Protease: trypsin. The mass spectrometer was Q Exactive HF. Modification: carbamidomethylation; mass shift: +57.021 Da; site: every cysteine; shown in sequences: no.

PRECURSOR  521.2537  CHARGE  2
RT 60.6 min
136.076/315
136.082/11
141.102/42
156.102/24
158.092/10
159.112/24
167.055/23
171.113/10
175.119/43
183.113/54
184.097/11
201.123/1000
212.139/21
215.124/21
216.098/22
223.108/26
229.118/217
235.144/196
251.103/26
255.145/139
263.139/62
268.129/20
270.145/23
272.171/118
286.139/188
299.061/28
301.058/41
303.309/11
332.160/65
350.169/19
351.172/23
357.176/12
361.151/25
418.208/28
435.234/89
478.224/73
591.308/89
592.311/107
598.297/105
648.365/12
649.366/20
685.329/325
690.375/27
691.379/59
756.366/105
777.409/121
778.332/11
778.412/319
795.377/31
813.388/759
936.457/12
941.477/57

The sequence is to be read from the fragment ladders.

The precursor m/z of 521.2537 at charge 2+ translates to a neutral mass of 1040.493 Da.

y ions: C-terminus first, starting mass water plus a proton (19.018):
y1 175.119: +156.101 = R
y2 272.171: +97.052 = P
y3 435.234: +163.063 = Y
y4 598.297: +163.063 = Y
y5 685.329: +87.032 = S
y6 756.366: +71.037 = A
y7 813.388: +57.022 = G
Interval from the last y ion to the full peptide (MH+): 228.11 = a gap consistent with D + L/I, or E + V, or M + P

The b ions, taken from the N-terminus, build up from a proton (1.007):
b2 229.118: +228.111 = a gap consistent with D + L/I, or E + V, or M + P
b3 286.139: +57.021 = G
b4 357.176: +71.037 = A

Together the steps give <228.111>GASYYPR, with each open stretch written as its mass.

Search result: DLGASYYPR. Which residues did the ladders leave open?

DL accounts for the 228.111 gap (calc. 228.111).
The whole peptide comes to 1040.493 Da, against 1040.493 measured.

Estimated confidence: confident, 99%
Labelled peaks: 175.12 y_1, 272.17 y_2, 435.23 y_3, 598.30 y_4, 685.33 y_5, 756.37 y_6, 813.39 y_7, 229.12 b_2, 286.14 b_3, 357.18 b_4, 158.09 y_1-NH3, 255.15 y_2-NH3, 418.21 y_3-NH3, 795.38 y_7-H2O, 268.13 b_3-H2O, 201.12 a_2, 171.11 int LG, 216.10 int GAS, 223.11 int SY-CO, 251.10 int SY, 136.08 immonium Y
Apparently also in the isolation window: VYSVLSSRE [z=2] - 263.14 b_2, 350.17 b_3, 478.22 y_4, 591.31 y_5, 690.38 y_6, 777.41 y_7